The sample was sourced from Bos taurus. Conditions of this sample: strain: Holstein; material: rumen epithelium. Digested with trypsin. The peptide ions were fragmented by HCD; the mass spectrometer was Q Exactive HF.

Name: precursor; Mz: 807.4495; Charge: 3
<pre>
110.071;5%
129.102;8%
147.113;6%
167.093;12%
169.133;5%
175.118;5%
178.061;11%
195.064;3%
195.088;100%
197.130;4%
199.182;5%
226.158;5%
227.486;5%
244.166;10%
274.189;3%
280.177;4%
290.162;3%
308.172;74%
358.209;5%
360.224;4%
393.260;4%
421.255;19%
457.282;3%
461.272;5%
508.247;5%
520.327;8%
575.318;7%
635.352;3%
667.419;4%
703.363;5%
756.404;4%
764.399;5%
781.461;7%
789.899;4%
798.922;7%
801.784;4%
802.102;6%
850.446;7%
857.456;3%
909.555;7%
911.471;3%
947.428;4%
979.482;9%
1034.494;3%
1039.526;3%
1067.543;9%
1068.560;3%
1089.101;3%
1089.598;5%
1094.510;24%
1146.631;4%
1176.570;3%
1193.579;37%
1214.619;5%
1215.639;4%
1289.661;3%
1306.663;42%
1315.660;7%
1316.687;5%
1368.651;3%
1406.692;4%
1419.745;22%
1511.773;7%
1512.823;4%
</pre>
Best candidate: KPGSALLNKPVTFGSSEHLVNPK
Assignment confidence: near certain
Theoretical neutral mass: 2419.3223 Da
Mass error: +1.8 ppm
Explained intensity: 18%
Bond coverage: 13 of 22
Protein match: E3 ubiquitin/ISG15 ligase TRIM25 (TRIM25, A6QLA8)
Location: 395-417
Species: Bos taurus
Order not fixed by the main ion series: G3-L7, P10-V11, G14-E17, H18-L19
Fragment assignments: 147.113 y1, 244.166 y2, 358.209 y3, 457.282 y4, 1067.543 y10, 1214.619 y11, 1315.660 y12, 1511.773 y14, 756.404 y14++, 1146.631 y22++, 226.158 b2, 667.419 b7, 781.461 b8, 909.555 b9, 857.456 b17++, 1089.101 b21++, 129.102 y1-H2O, 1089.598 y21-NH3++, 801.784 parent-NH3+++, 110.071 immonium H
Apparently also in the isolation window: GHIIVDEFQNTNVK (2+, m/z 807.42): 195.088 b2, 308.172 b3, 360.224 y3, 421.255 b4, 461.272 y4, 520.327 b5, 575.318 y5, 635.352 b6, 764.399 b7, 850.446 y7, 911.471 b8, 979.482 y8, 1039.526 b9, 1094.510 y9, 1193.579 y10, 1306.663 y11, 1368.651 b12, 1419.745 y12